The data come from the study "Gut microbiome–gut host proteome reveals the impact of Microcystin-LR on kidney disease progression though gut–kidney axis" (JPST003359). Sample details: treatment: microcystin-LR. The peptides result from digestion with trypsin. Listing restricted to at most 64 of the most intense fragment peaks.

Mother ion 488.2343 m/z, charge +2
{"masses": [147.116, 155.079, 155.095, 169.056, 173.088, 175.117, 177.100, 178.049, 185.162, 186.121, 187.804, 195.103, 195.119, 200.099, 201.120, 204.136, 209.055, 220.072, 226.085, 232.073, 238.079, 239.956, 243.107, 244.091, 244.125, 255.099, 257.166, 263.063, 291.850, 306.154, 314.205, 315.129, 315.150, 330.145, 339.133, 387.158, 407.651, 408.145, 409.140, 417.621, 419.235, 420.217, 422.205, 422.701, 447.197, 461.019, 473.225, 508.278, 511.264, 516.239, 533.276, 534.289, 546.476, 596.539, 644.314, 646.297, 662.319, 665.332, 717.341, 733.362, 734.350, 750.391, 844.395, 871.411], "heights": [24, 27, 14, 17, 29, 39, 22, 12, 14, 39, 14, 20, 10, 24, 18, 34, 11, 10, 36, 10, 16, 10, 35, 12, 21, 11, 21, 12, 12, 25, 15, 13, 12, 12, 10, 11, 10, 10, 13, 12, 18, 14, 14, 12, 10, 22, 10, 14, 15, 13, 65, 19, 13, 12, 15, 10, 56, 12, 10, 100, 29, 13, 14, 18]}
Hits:
  NQAENIMR (firm, 98%)
Error: -6.5 ppm; Bond coverage: 6 of 7; Residues whose order the peaks leave open: N1-Q2
Ions assigned: 175.117: y1; 226.085: b2-NH3; 243.107: b2; 306.154: y2; 419.235: y3; 422.205: y7-H2O++; 422.701: y7-NH3++; 533.276: y4; 644.314: y5-H2O; 662.319: y5; 733.362: y6; 844.395: y7-NH3